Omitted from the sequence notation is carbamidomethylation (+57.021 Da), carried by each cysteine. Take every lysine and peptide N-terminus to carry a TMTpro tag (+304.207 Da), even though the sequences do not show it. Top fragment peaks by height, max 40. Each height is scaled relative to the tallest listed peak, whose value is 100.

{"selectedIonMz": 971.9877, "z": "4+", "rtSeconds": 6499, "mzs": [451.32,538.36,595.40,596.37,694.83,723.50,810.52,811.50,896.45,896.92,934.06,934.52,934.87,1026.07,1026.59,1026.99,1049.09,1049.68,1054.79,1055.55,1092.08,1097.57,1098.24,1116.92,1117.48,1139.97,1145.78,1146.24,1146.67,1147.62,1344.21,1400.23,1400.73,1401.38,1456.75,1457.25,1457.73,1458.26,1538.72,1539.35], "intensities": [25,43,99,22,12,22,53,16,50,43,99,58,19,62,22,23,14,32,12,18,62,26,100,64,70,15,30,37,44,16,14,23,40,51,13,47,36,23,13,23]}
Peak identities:
451.32,y1 +K
538.36,y2 +S
595.40,y3 +G
723.50,y4 +Q
810.52,y5 +S
1097.57,y16²⁺
896.45,b21³⁺
1400.23,b22²⁺ +L
934.06,b22³⁺
1538.72,b24²⁺ +LY
1026.07,b24³⁺
1116.92,b27³⁺ +SQG
1145.78,b28³⁺ +S
1049.09,b25-H2O³⁺
596.37,y3 M+1
811.50,y5 M+1
ID: SPHWGSTYSVSVVETDYDHYALLYSQGSK (confidence 90%)
Mods: only the fixed ones | Calculated mass: 3883.9190 Da | Backbone bonds with an ion: 8 of 28 | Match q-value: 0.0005 | Protein: Prostaglandin-H2 D-isomerase (PTGDS, F7EEW0) | Location: 109-137 | Precursor neutral mass: 3883.922 Da

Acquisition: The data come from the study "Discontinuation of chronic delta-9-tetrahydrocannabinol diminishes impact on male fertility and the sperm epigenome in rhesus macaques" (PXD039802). The sample originates from Macaca mulatta. Recorded for this sample: run type: fraction series; material: seminal fluid; mixed conditions: pre-THC, moderate THC, heavy THC and post-discontinuation samples plus pooled reference. Protein digestion was performed with trypsin. Data acquired on Orbitrap Fusion. Fragment tolerance: 0.5 m/z.